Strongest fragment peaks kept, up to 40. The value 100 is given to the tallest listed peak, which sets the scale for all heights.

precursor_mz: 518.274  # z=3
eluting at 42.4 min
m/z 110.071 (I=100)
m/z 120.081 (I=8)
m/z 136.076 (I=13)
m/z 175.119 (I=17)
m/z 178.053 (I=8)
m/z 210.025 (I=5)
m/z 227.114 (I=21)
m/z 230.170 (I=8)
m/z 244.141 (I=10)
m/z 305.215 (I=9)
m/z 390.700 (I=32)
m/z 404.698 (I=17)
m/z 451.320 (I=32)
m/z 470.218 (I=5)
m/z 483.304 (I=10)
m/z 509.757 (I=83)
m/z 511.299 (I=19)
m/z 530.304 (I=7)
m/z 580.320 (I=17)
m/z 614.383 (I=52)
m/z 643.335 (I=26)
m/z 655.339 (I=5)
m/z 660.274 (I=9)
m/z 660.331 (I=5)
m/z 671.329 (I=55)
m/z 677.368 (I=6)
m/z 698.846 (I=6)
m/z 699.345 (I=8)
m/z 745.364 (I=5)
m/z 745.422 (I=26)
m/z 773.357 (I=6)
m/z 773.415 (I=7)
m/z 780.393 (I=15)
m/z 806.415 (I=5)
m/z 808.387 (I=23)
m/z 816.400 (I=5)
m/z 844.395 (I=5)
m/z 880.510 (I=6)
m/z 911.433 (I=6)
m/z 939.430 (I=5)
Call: SRPGLC(cam)HMYK(tmtpro)
Probability correct: 99%
PTMs: carbamidomethylation on C6 and a TMTpro tag on K10 | Elemental formula: C61[13C]7H110N18[15N]2O17S2 | Theoretical neutral mass: 1551.7975 Da | Share of listed intensity explained: 64% | Bond coverage: 6 of 9 | Source protein: Isoform 4 of Myelin basic protein (Mbp, P04370-4) | Organism: Mus musculus | Residues whose order the peaks leave open: S1-R2, P3-L5
Assigned peaks: 110.071 is Imm-H, 136.076 is Imm-Y, 227.114 is b2-NH3+, 244.141 is b2+, 305.215 is whole tag, 404.698 is b7++, 451.320 is y1+, 470.218 is b8++, 483.304 is a5+, 511.299 is b5+, 614.383 is y2+, 643.335 is a6+, 655.339 is y8++, 671.329 is b6+, 745.422 is y3+, 780.393 is a7+, 808.387 is b7+, 911.433 is a8+, 939.430 is b8+

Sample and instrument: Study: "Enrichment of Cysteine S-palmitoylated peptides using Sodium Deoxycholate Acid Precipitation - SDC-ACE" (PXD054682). The study's record names Acyrthosiphon pisum and Mus musculus. Proteins were subjected to digestion with trypsin. How were the ions fragmented? By HCD.